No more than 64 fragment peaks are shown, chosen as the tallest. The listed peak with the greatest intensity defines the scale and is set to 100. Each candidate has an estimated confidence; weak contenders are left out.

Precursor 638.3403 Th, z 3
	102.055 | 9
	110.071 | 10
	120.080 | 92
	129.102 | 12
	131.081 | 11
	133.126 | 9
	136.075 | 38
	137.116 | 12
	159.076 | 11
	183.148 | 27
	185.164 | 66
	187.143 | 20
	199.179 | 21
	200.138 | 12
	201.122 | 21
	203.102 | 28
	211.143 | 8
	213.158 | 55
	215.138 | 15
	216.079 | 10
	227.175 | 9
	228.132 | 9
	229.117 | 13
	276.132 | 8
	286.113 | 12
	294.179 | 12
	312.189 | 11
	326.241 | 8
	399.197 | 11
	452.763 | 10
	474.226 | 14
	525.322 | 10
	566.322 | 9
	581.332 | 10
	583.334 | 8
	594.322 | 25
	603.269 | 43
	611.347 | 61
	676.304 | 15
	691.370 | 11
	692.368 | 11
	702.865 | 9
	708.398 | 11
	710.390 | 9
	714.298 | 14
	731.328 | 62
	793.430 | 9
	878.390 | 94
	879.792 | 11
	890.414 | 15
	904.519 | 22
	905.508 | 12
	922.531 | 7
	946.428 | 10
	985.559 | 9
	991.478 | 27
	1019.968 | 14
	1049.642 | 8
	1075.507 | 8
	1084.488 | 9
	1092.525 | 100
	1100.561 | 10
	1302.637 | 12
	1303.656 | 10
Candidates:
  LVINGNPITIFQERDPS 0.99
PTMs: none
Chemical formula: C85H137N23O27
Mass error: -3.3 ppm
Intensity explained: 70%
Protein's organism: Homo sapiens
Order not shown by the fragments: L1-V2, N4-N6, R14-D15, P16-S17
Assigned peaks: 102.055 = Imm-E, 120.080 = Imm-F, 183.148 = internal-PI-CO, 185.164 = a2, 187.143 = internal-IT-CO, 200.138 = internal-IN-CO, 203.102 = y2, 211.143 = internal-PI, 213.158 = b2, 215.138 = internal-IT, 228.132 = internal-IN, 276.132 = internal-FQ, 286.113 = internal-NGN, 294.179 = internal-PIT-H2O, 312.189 = internal-PIT, 326.241 = b3, 399.197 = internal-INGN, 474.226 = y4, 594.322 = b6-NH3, 603.269 = y5, 611.347 = b6, 691.370 = b7-NH3, 708.398 = b7, 714.298 = y6-NH3, 731.328 = y6, 878.390 = y7, 904.519 = b9-H2O, 905.508 = b9-NH3, 922.531 = b9, 991.478 = y8, 1075.507 = y9-NH3, 1092.525 = y9

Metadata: Sample from Homo sapiens. Sample details: extract: whole proteome; method: triplex SILAC (light/medium/heavy), basic reversed-phase fractionation, Q Exactive; silac mix: light lenalidomide 1 uM, medium lenalidomide 10 uM, heavy DMSO; fraction: 22. The spectra were recorded with HCD fragmentation.